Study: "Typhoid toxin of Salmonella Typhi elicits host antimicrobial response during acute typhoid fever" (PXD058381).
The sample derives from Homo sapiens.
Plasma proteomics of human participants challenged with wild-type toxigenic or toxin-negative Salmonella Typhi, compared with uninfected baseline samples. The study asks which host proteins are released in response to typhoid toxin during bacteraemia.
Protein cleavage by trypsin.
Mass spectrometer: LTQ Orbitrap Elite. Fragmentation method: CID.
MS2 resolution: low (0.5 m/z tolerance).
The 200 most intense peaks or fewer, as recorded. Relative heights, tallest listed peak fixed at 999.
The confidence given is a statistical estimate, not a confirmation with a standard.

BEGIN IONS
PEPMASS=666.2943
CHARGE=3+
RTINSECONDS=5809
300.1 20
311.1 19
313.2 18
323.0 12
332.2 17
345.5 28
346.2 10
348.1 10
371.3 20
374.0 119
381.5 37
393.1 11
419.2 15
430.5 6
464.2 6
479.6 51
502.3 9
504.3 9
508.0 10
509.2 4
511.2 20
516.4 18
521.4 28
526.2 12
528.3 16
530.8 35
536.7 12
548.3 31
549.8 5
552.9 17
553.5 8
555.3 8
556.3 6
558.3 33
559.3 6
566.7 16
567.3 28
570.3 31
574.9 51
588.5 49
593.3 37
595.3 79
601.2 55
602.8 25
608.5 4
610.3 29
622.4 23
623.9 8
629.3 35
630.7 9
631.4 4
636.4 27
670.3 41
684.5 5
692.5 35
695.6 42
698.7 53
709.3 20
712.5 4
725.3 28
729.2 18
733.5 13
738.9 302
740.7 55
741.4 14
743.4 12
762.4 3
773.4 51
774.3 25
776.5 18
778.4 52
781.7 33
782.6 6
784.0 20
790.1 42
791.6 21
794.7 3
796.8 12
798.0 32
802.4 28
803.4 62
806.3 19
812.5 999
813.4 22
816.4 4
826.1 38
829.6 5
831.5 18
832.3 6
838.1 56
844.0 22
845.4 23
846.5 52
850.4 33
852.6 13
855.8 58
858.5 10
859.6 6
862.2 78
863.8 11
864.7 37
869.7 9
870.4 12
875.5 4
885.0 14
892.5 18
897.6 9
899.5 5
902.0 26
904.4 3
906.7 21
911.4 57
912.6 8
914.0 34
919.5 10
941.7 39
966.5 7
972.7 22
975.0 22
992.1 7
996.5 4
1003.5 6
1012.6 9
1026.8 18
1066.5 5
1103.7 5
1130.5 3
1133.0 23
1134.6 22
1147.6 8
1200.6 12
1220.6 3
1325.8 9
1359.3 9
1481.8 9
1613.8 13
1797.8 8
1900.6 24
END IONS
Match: (fo)-MDVFSQNMFC(cam)AGHPSLK
How sure: 35%
Observed mass: 1995.861 Da
Peak labels: y7 709.3, y12^2 695.6, y13^2 738.9, y14^2 812.5, y15^2 862.2, b3 374.0, b4 521.4, b7 850.4, b14^2 826.1